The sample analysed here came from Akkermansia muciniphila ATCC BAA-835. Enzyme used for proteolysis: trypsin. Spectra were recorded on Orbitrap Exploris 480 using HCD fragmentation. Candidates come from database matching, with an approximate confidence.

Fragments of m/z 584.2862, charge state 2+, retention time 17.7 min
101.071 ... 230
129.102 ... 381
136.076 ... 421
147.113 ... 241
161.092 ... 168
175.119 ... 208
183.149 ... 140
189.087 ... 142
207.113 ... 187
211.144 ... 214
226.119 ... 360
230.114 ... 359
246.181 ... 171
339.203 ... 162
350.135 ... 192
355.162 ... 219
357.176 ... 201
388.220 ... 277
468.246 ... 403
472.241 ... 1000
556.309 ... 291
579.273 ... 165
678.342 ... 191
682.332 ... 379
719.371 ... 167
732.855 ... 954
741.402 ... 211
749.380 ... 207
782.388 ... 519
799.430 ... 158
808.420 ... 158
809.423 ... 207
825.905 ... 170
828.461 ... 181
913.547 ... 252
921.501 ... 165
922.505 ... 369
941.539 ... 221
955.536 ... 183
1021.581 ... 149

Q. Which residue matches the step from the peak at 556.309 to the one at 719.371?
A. The interval measures 163.062 and matches tyrosine (Y), residue mass 163.063.

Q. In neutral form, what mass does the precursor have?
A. The calculation (m/z − 1.00728) × 2 returns 1166.558 Da.

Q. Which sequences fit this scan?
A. YADVYPAPGSK, probability 99%

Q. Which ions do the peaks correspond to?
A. 129.10 = y1-H2O, 136.08 = immonium Y, 147.11 = y1, 207.11 = a2, 350.14 = b3, 388.22 = y4, 556.31 = y6, 719.37 = y7